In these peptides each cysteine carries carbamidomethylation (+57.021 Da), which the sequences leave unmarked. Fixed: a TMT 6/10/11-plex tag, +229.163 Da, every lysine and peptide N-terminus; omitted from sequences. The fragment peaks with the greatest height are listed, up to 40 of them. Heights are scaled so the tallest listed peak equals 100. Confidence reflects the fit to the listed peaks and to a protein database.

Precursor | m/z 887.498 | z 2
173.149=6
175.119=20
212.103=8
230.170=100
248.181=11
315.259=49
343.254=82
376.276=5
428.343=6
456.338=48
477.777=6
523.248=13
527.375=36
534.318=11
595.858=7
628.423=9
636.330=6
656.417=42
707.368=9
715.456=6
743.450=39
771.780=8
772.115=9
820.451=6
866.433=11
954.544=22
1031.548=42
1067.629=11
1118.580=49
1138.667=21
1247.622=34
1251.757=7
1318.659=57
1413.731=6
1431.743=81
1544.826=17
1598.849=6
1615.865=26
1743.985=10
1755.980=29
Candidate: ILAESPNLAISSSSR
How sure: confident, 99%
Monoisotopic mass: 1772.9835 Da; Backbone bonds with an ion: 10 of 14; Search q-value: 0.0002; Precursor neutral mass: 1772.981 Da; Stretches of unproven order: P6-N7
Fragment ions: y1 at 175.119 | internal PN at 212.103 | whole tag at 230.170 | a1 at 315.259 | b1 at 343.254 | a2 at 428.343 | b2 at 456.338 | y5 at 523.248 | b3 at 527.375 | a4 at 628.423 | y6 at 636.330 | b4 at 656.417 | y7 at 707.368 | a5 at 715.456 | b5 at 743.450 | y8 at 820.451 | b7 at 954.544 | y10 at 1031.548 | b8 at 1067.629 | y11 at 1118.580 | b9 at 1138.667 | y12 at 1247.622 | b10 at 1251.757 | y13 at 1318.659 | y14-H2O at 1413.731 | y14 at 1431.743

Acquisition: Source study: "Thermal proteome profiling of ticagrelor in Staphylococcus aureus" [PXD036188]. This sample is of Staphylococcus aureus origin. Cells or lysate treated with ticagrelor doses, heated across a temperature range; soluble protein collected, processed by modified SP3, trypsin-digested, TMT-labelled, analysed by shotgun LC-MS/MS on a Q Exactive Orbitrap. Recorded for this sample: tmt mix: ticagrelor doses and temperatures (2D thermal proteome profiling). Digestion protease: trypsin. Which instrument? Q Exactive.